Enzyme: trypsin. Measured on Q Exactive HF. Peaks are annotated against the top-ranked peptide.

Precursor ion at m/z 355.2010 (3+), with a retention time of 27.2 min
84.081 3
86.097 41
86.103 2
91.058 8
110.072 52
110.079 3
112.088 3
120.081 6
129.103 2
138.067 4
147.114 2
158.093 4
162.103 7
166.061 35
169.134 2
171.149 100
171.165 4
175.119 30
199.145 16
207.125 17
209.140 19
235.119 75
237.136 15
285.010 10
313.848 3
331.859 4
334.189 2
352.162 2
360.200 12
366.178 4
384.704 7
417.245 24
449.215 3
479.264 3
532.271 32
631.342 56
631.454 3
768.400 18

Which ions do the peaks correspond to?
86.097 imm(L/I), 110.072 imm(H), 112.088 imm(R-17), 158.093 y1-17, 171.149 a2, 175.119 y1, 199.145 b2, 207.125 internal PH-28, 209.140 internal HV-28, 235.119 internal PH, 237.136 internal HV, 334.189 internal VPH, 352.162 internal HVD, 384.704 y6^2, 417.245 y3, 449.215 internal PHVD, 532.271 y4, 631.342 y5, 768.400 y6

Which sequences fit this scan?
  VVPHVDLER	99%

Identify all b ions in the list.
b2.

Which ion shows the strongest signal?
m/z: 171.149 | Ion: a2 | Description: the first 2 residues (VV), charge 1+, minus CO